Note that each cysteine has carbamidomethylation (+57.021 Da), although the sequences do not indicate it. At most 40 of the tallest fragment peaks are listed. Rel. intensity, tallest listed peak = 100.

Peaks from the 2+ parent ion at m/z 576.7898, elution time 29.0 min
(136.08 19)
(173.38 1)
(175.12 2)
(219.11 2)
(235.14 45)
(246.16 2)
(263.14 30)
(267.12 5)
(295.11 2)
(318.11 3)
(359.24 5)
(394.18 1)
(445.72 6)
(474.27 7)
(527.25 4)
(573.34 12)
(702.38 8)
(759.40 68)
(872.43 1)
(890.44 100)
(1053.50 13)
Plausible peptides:
* VYMGEVDIAR, very strong
Mods: none
Calculated monoisotopic mass: 1151.5645 Da
Share of listed intensity explained: 99%
Bond coverage: 9 of 9
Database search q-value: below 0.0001
From protein: Tryptophan synthase beta chain (trpB, A0A0D8FSK7)
Neutral mass: 1151.565 Da
Residues whose order the peaks leave open: none
Identified fragments: y1 = 175.12 | y2 = 246.16 | y3 = 359.24 | y4 = 474.27 | y5 = 573.34 | y6 = 702.38 | y7 = 759.40 | y8 = 890.44 | y8²⁺ = 445.72 | y9 = 1053.50 | y9²⁺ = 527.25 | b2 = 263.14 | b3 = 394.18 | y8-H2O = 872.43 | a2 = 235.14 | int(YM-CO) = 267.12 | int(YM) = 295.11 | int(MGE) = 318.11 | imm. Y = 136.08

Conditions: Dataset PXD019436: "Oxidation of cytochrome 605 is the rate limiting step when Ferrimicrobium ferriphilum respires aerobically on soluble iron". This sample is of Ferrimicrobium acidiphilum DSM 19497 origin. Sample conditions: strain: DSM 19497; material: cells. enzyme=trypsin. Peptides were fragmented with HCD and the spectra were recorded on Orbitrap Fusion.